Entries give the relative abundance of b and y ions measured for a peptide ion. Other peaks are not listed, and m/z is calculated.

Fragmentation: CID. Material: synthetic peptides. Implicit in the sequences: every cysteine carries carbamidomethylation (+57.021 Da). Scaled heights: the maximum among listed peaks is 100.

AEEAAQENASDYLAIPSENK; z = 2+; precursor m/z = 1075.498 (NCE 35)
> 330.1296|1 [b3]
> 390.1983|1 [y3]
> 401.1667|1 [b4]
> 472.2038|1 [b5]
> 477.2303|2 [y4]
> 574.2831|100 [y5]
> 575.2930|26 [y10++]
> 600.2624|1 [b6]
> 654.3275|1 [y12++]
> 687.3672|15 [y6]
> 729.3050|2 [b7]
> 758.4043|9 [y7]
> 843.3479|2 [b8]
> 871.4883|4 [y8]
> 875.4182|1 [y16++]
> 910.9367|1 [y17++]
> 914.3850|3 [b9]
> 975.4580|1 [y18++]
> 1001.4171|2 [b10]
> 1034.5516|3 [y9]
> 1116.4440|2 [b11]
> 1149.5786|2 [y10]
> 1236.6107|4 [y11]
> 1279.5073|2 [b12]
> 1307.6478|2 [y12]
> 1392.5914|7 [b13]
> 1421.6907|4 [y13]
> 1463.6285|11 [b14]
> 1550.7333|2 [y14]
> 1576.7125|63 [b15]
> 1673.7654|1 [b16]
> 1678.7919|1 [y15]
> 1749.8290|1 [y16]
> 1760.7974|1 [b17]
> 1889.8400|1 [b18]

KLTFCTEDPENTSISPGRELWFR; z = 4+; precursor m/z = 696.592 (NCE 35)
> 242.1863|2 [b2]
> 311.1790|1 [y4++]
> 321.8435|2 [y7+++]
> 322.1874|2 [y2]
> 325.6702|2 [b5++]
> 343.2340|4 [b3]
> 354.1944|1 [y8+++]
> 376.1940|1 [b6++]
> 383.2051|1 [y9+++]
> 420.8998|1 [y10+++]
> 440.7153|3 [b7++]
> 449.9105|1 [y11+++]
> 453.7509|1 [y6++]
> 482.2616|2 [y7++]
> 483.5930|2 [y12+++]
> 490.3024|9 [b4]
> 498.2288|17 [b8++]
> 508.2667|2 [y3]
> 521.6073|9 [y13+++]
> 530.7880|7 [y8++]
> 546.7551|7 [b9++]
> 574.3040|23 [y9++]
> 596.9724|100 [y15+++]
> 611.2764|13 [b10++]
> 621.3508|5 [y4]
> 630.8460|30 [y10++]
> 635.3148|18 [y16+++]
> 650.3331|10 [b5]
> 668.2979|28 [b11++]
> 674.3621|74 [y11++]
> 678.3290|19 [y17+++]
> 712.0115|3 [y18+++]
> 718.8218|28 [b12++]
> 721.6723|4 [b19+++]
> 724.8859|34 [y12++]
> 750.3933|3 [y5]
> 751.3807|8 [b6]
> 759.3669|8 [b20+++]
> 762.3378|9 [b13++]
> 765.3550|5 [y19+++]
> 781.9073|49 [y13++]
> 814.3779|5 [y20+++]
> 818.8798|9 [b14++]
> 821.3934|4 [b21+++]
> 846.4286|10 [y14++]
> 862.3958|7 [b15++]
> 870.4162|1 [b22+++]
> 880.4233|17 [b7]
> 885.7551|17 [y22+++]
> 894.9550|32 [y15++]
> 906.4944|2 [y6]
> 939.4329|1 [b17++]
> 952.4685|22 [y16++]
> 963.5159|2 [y7]
> 995.4503|51 [b8]
> 1016.9898|2 [y17++]
> 1017.4835|3 [b18++]
> 1060.5687|1 [y8]
> 1067.5137|1 [y18++]
> 1092.5031|1 [b9]
> 1138.5468|1 [b20++]
> 1147.5289|1 [y19++]
> 1147.6007|1 [y9]
> 1221.5457|7 [b10]
> 1260.6848|1 [y10]
> 1328.1290|1 [y22++]
> 1335.5885|1 [b11]
> 1347.7168|1 [y11]

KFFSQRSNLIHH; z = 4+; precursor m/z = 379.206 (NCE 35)
> 136.0781|1 [y3+++]
> 147.0715|1 [y2++]
> 156.0768|27 [y1]
> 173.7728|1 [y4+++]
> 203.6135|7 [y3++]
> 212.1232|1 [b3++]
> 255.6392|1 [b4++]
> 260.1555|9 [y4++]
> 265.4818|1 [b6+++]
> 276.1707|16 [b2]
> 292.8315|34 [y7+++]
> 293.1357|34 [y2]
> 319.6685|1 [b5++]
> 332.5068|3 [b8+++]
> 335.5177|2 [y8+++]
> 364.5284|19 [y9+++]
> 397.7190|3 [b6++]
> 406.2197|64 [y3]
> 407.8961|11 [b10+++]
> 413.5511|15 [y10+++]
> 423.2391|3 [b3]
> 438.7436|18 [y7++]
> 441.2350|3 [b7++]
> 453.5825|12 [b11+++]
> 462.5739|55 [y11+++]
> 498.2565|100 [b8++]
> 502.7729|13 [y8++]
> 510.2711|2 [b4]
> 519.3038|4 [y4]
> 546.2889|75 [y9++]
> 554.7985|87 [b9++]
> 611.3406|9 [b10++]
> 619.8231|10 [y10++]
> 633.3467|1 [y5]
> 638.3297|1 [b5]
> 679.8701|1 [b11++]
> 693.3573|1 [y11++]
> 720.3787|2 [y6]
> 794.4308|1 [b6]
> 881.4628|1 [b7]

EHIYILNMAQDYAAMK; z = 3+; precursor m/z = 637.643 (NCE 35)
> 267.1088|1 [b2]
> 272.1317|1 [b4++]
> 278.1533|6 [y2]
> 328.6738|1 [b5++]
> 349.1904|8 [y3]
> 380.1928|1 [b3]
> 385.2158|3 [b6++]
> 413.6918|15 [y7++]
> 420.2275|8 [y4]
> 442.2372|13 [b7++]
> 449.2104|16 [y8++]
> 507.7575|35 [b8++]
> 514.7306|18 [y9++]
> 543.2562|73 [b4]
> 543.2761|73 [b9++]
> 571.7521|28 [y10++]
> 583.2908|16 [y5]
> 607.3054|27 [b10++]
> 628.2941|10 [y11++]
> 656.3402|12 [b5]
> 664.8188|11 [b11++]
> 684.8361|2 [y12++]
> 698.3178|37 [y6]
> 746.3505|10 [b12++]
> 766.3678|3 [y13++]
> 769.4243|17 [b6]
> 781.8690|15 [b13++]
> 817.3876|24 [b14++]
> 822.9099|2 [y14++]
> 826.3763|100 [y7]
> 882.9078|20 [b15++]
> 883.4672|54 [b7]
> 897.4135|36 [y8]
> 1014.5077|13 [b8]
> 1028.4540|7 [y9]
> 1085.5448|6 [b9]
> 1142.4969|3 [y10]
> 1213.6034|1 [b10]

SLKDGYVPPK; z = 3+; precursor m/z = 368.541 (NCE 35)
> 147.1128|3 [y1]
> 165.1128|1 [b3++]
> 171.1128|10 [y3++]
> 201.1234|4 [b2]
> 220.6470|6 [y4++]
> 244.1656|3 [y2]
> 251.1370|1 [b5++]
> 302.1787|1 [y5++]
> 329.2183|3 [b3]
> 332.6687|10 [b6++]
> 341.2183|100 [y3]
> 382.2029|55 [b7++]
> 388.2029|1 [y7++]
> 430.7292|3 [b8++]
> 440.2867|10 [y4]
> 444.2453|2 [b4]
> 452.2504|16 [y8++]
> 479.2556|6 [b9++]
> 501.2667|2 [b5]
> 603.3501|1 [y5]
> 660.3715|1 [y6]
> 664.3301|32 [b6]
> 763.3985|4 [b7]
> 775.3985|1 [y7]

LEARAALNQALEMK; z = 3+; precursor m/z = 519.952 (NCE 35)
> 147.1128|2 [y1]
> 204.1016|1 [y3++]
> 243.1339|23 [b2]
> 260.6436|4 [y4++]
> 271.1583|1 [b5++]
> 278.1533|22 [y2]
> 296.1622|1 [y5++]
> 306.6768|2 [b6++]
> 314.1711|2 [b3]
> 363.2189|7 [b7++]
> 407.1959|13 [y3]
> 417.2129|18 [y7++]
> 420.2403|13 [b8++]
> 470.2722|6 [b4]
> 473.7549|8 [y8++]
> 484.2696|44 [b9++]
> 509.2735|9 [y9++]
> 520.2800|1 [y4]
> 541.3093|3 [b5]
> 576.3302|10 [b11++]
> 591.3171|47 [y5]
> 612.3464|100 [b6]
> 622.8427|5 [y11++]
> 640.8515|19 [b12++]
> 658.3612|67 [y12++]
> 706.3718|9 [b13++]
> 719.3756|16 [y6]
> 722.8824|20 [y13++]
> 725.4304|22 [b7]
> 833.4186|11 [y7]
> 839.4734|6 [b8]
> 946.5026|1 [y8]
> 967.5320|2 [b9]
> 1038.5691|1 [b10]
> 1088.5769|1 [y10]
> 1151.6531|1 [b11]

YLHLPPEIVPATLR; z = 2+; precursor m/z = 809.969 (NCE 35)
> 277.1547|1 [b2]
> 288.2030|1 [y2]
> 385.2502|1 [y7++]
> 389.2507|1 [y3]
> 414.2136|22 [b3]
> 460.2878|1 [y4]
> 482.2686|1 [b8++]
> 498.2979|1 [y9++]
> 527.2977|29 [b4]
> 546.8242|9 [y10++]
> 557.3406|3 [y5]
> 580.3292|1 [b10++]
> 603.3663|1 [y11++]
> 615.8477|1 [b11++]
> 624.3504|1 [b5]
> 656.4090|1 [y6]
> 666.3715|1 [b12++]
> 671.8957|7 [y12++]
> 721.4032|1 [b6]
> 728.4377|1 [y13++]
> 769.4930|3 [y7]
> 850.4457|1 [b7]
> 898.5356|1 [y8]
> 963.5298|1 [b8]
> 995.5884|4 [y9]
> 1062.5983|2 [b9]
> 1092.6411|100 [y10]
> 1159.6510|1 [b10]
> 1205.7252|5 [y11]
> 1230.6881|1 [b11]
> 1331.7358|1 [b12]
> 1342.7842|1 [y12]
> 1444.8198|1 [b13]

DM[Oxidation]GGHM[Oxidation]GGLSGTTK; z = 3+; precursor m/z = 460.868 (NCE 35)
> 147.1128|1 [y1]
> 175.1077|1 [y3++]
> 203.6185|1 [y4++]
> 247.1345|2 [y5++]
> 248.1605|1 [y2]
> 257.5894|1 [b5++]
> 263.0696|8 [b2]
> 303.6765|1 [y6++]
> 320.0911|1 [b3]
> 331.1071|2 [b6++]
> 332.1872|1 [y7++]
> 349.2082|1 [y3]
> 359.6178|1 [b7++]
> 360.6980|1 [y8++]
> 377.1125|1 [b4]
> 388.1285|2 [b8++]
> 406.2296|3 [y4]
> 444.6706|5 [b9++]
> 488.1866|1 [b10++]
> 493.2617|8 [y5]
> 502.7451|6 [y10++]
> 514.1714|3 [b5]
> 516.6973|1 [b11++]
> 531.2559|6 [y11++]
> 559.7666|100 [y12++]
> 567.2211|1 [b12++]
> 606.3457|3 [y6]
> 617.7450|1 [b13++]
> 633.2843|1 [y13++]
> 663.3672|1 [y7]
> 718.2283|1 [b7]
> 720.3887|3 [y8]
> 775.2498|1 [b8]
> 867.4241|1 [y9]
> 888.3339|1 [b9]
> 1032.3873|1 [b11]

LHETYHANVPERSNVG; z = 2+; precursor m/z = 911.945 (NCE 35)
> 376.1827|1 [y4]
> 380.1928|8 [b3]
> 429.2274|3 [y8++]
> 481.2405|1 [b4]
> 486.2489|3 [y9++]
> 532.2838|13 [y5]
> 533.2593|5 [b9++]
> 590.2969|2 [y11++]
> 644.3038|13 [b5]
> 646.3069|4 [b11++]
> 661.3264|6 [y6]
> 722.3524|17 [y13++]
> 724.3575|7 [b12++]
> 758.3792|100 [y7]
> 767.8735|4 [b13++]
> 781.3628|21 [b6]
> 786.8737|27 [y14++]
> 824.8950|24 [b14++]
> 852.3999|19 [b7]
> 855.4031|15 [y15++]
> 857.4476|28 [y8]
> 874.4291|37 [b15++]
> 966.4428|13 [b8]
> 971.4905|21 [y9]
> 1042.5276|37 [y10]
> 1065.5112|79 [b9]
> 1162.5640|2 [b10]
> 1179.5865|43 [y11]
> 1291.6066|13 [b11]
> 1342.6498|9 [y12]
> 1443.6975|18 [y13]
> 1572.7401|3 [y14]